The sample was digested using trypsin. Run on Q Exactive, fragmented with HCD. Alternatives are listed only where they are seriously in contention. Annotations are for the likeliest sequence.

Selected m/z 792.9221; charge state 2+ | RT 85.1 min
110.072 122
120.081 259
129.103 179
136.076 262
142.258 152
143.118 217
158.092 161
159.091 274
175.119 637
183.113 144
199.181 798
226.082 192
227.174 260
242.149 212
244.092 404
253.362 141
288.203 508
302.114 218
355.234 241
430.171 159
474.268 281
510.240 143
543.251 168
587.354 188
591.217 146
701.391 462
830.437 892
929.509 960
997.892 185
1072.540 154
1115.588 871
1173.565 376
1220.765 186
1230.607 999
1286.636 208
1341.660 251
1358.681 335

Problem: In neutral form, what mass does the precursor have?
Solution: 1583.830 Da, i.e. (m/z − 1.00728) × 2.

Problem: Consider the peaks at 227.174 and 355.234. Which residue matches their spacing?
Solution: The two peaks differ by 128.060; this matches glutamine (Q), residue mass 128.059.

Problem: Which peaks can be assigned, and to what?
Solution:
y1 +R	175.119
y2 +L	288.203
y7	830.437
y8 +V	929.509
y9 +W	1115.588
y10 +D	1230.607
y11 +Q	1358.681
b2 +LL	227.174
b3 +Q	355.234
y1-NH3	158.092
y11-NH3	1341.660
a2	199.181
int. LQ	242.149
int. QD	244.092
int. DW	302.114
int. QDW	430.171
imm(W)	159.091

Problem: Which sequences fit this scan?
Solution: LLQDWVDNLAELR
ID confidence: 99%

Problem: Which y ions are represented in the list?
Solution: y1, y2, y7, y8, y9, y10 and y11.